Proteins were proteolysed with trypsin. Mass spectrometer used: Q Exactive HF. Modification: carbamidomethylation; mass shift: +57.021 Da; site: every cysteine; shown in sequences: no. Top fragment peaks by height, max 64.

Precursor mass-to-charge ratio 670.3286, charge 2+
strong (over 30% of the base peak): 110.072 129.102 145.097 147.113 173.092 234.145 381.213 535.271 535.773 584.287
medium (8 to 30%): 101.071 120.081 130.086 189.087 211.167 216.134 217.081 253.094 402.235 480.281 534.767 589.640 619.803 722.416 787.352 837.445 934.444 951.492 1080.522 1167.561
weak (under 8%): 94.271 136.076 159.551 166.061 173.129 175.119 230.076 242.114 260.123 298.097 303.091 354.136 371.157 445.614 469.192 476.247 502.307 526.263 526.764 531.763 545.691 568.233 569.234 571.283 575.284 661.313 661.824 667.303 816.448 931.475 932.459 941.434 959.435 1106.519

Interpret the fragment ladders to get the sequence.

Precursor: m/z 670.3286; charge: 2+; neutral mass: 1338.643 Da.

Starting from water plus a proton (19.018), the y series reads from the C-terminus:
y1 147.113: +128.095 = K
y2 234.145: +87.032 = S
y3 381.213: +147.068 = F
y4 480.281: +99.068 = V
y6 722.416: +242.135 = maybe E + L/I, or K + N; order not shown
y7 837.445: +115.029 = D
y8 951.492: +114.047 = N
y9 1080.522: +129.030 = E
y10 1167.561: +87.039 = S
From the last y ion up to MH+: 172.09 = maybe A + T; order not shown

Reading from the N-terminal end, the b series starts at a proton (1.007):
b2 173.092: +172.085 = maybe A + T; order not shown
b3 260.123: +87.031 = S
b? 959.435: +699.312 = a gap (residues unknown)
b? 1106.519: +147.084 = F
Final b -> MH+ less water: 215.12 = maybe K + S; order not shown

These steps get as far as <172.085>SEND<242.135>VFSK, leaving the gaps open.

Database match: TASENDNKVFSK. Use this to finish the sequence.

TA accounts for the 172.085 gap (calc. 172.085).
NK accounts for the 242.135 gap (calc. 242.138).
Whole peptide: calculated 1338.642 Da, measured 1338.643.

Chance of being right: 99%
Explained peaks:
ion	m/z
imm. F	120.08
y1-H2O	129.10
y1-NH3	130.09
a2	145.10
y1	147.11
b2	173.09
internal SE-CO	189.09
y2-H2O	216.13
internal SE	217.08
internal ND	230.08
y2	234.15
b3-H2O	242.11
b3	260.12
b4-H2O	371.16
y3	381.21
y8++	476.25
y4	480.28
y9-H2O++	531.76
y10-H2O++	575.28
y10++	584.29
y11++	619.80
y6	722.42
y7	837.45
b9-H2O	941.43
y8	951.49
b9	959.44
y9	1080.52
b10	1106.52
y10	1167.56